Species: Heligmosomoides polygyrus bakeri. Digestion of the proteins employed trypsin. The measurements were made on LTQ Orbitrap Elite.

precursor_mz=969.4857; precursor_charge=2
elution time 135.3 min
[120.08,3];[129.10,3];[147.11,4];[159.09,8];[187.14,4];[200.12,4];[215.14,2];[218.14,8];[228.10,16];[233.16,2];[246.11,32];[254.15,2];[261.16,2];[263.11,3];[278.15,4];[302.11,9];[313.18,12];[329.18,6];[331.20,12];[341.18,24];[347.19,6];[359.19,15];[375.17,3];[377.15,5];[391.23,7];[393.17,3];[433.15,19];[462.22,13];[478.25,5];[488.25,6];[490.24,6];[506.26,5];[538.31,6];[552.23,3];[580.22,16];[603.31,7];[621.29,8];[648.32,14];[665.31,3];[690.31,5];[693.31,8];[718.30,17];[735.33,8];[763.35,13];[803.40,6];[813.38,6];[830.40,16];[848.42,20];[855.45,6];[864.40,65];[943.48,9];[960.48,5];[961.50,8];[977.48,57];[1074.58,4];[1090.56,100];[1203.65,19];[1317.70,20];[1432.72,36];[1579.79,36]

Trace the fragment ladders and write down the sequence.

A precursor at m/z 969.4857 with charge 2+ means a neutral mass of 1936.957 Da.

Take water plus a proton (19.018) as the start and read the y series from the C-terminus:
y1 147.11: +128.09 = K
y3 347.19: +200.08 = maybe A + E; order not shown
y4 462.22: +115.03 = D
y6 648.32: +186.10 = maybe S + V; order not shown
y7 763.35: +115.03 = D
y8 864.40: +101.05 = T
y9 977.48: +113.08 = L/I
y10 1090.56: +113.08 = L/I
y11 1203.65: +113.09 = L/I
y12 1317.70: +114.05 = N
y13 1432.72: +115.02 = D
y14 1579.79: +147.07 = F
Subtract the last y ion from the whole peptide (MH+): 358.17 = an unresolved gap

Series: b; read from: N-terminus; start: a proton (1.007):
b ion 246.11: +245.10 = maybe M + N; order not shown
b ion 359.19: +113.08 = L/I
b ion 506.26: +147.07 = F
b ion 621.29: +115.03 = D
b ion 735.33: +114.04 = N
b ion 848.42: +113.09 = L/I
b ion 961.50: +113.08 = L/I
b ion 1074.58: +113.08 = L/I

Sequence with mass gaps: <245.10>LFDNLLLTD<186.10>D<200.08>K. L = Leu or Ile.

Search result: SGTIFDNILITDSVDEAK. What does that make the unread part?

SGT weighs 245.101, for the gap of 245.10.
SV weighs 186.100, for the gap of 186.10.
EA weighs 200.080, for the gap of 200.08.
Whole peptide: calculated 1936.963 Da, measured 1936.957.

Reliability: 99%
Interpreted peaks:
120.08: F immonium
129.10: y1-18
147.11: y1
187.14: int. TI-28
215.14: int. TI
228.10: b3-18
233.16: int. IF-28
246.11: b3
261.16: int. IF
329.18: y3-18
331.20: a4
341.18: b4-18
347.19: y3
359.19: b4
377.15: int. FDN
462.22: y4
488.25: b5-18
506.26: b5
621.29: b6
648.32: y6
718.30: b7-17
735.33: b7
763.35: y7
830.40: b8-18
848.42: b8
864.40: y8
943.48: b9-18
960.48: parent-18^2
961.50: b9
977.48: y9
1074.58: b10
1090.56: y10
1203.65: y11
1317.70: y12
1432.72: y13
1579.79: y14